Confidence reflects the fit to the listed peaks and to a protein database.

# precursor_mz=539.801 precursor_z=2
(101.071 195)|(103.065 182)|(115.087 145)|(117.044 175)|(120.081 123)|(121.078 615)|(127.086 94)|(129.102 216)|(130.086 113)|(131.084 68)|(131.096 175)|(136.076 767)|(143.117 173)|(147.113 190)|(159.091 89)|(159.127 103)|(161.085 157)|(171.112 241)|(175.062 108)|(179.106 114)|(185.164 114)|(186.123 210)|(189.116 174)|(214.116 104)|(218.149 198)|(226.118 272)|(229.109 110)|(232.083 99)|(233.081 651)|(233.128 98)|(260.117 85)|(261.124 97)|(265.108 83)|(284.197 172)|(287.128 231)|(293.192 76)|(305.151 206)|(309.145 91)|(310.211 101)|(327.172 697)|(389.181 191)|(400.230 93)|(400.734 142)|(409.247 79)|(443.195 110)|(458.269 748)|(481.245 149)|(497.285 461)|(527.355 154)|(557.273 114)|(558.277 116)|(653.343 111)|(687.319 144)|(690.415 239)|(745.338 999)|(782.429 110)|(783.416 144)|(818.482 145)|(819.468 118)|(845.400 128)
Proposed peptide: YPQYPIVAK (99%)
Mods: none; Molecular formula: C53H79N11O13; Share of listed intensity explained: 29%; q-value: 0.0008; From protein: NAD-dependent epimerase/dehydratase domain-containing protein (LOC112284752, A9SGB7); Location: 264-272; Neutral mass: 1077.587 Da
Annotation: 101.071 imm Q | 129.102 y1-H2O | 130.086 y1-NH3 | 136.076 imm Y | 147.113 y1 | 218.149 y2 | 233.128 a2 | 261.124 b2 | 284.197 int. IVA | 310.211 int. PIV | 389.181 b3 | 458.269 y8^2+ | 527.355 y5 | 690.415 y6 | 818.482 y7

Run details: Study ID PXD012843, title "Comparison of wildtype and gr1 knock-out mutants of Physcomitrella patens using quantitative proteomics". Sample organism: Physcomitrium patens. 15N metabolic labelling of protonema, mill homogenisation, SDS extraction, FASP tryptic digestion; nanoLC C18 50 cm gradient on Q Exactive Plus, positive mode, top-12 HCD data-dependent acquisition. The sample: material: protonema; treatment: low light; mixed genotypes: wild type background (plastid roGFP2 sensor line) and gr1 knockout. The proteins were cleaved with trypsin. Spectra were acquired by HCD fragmentation.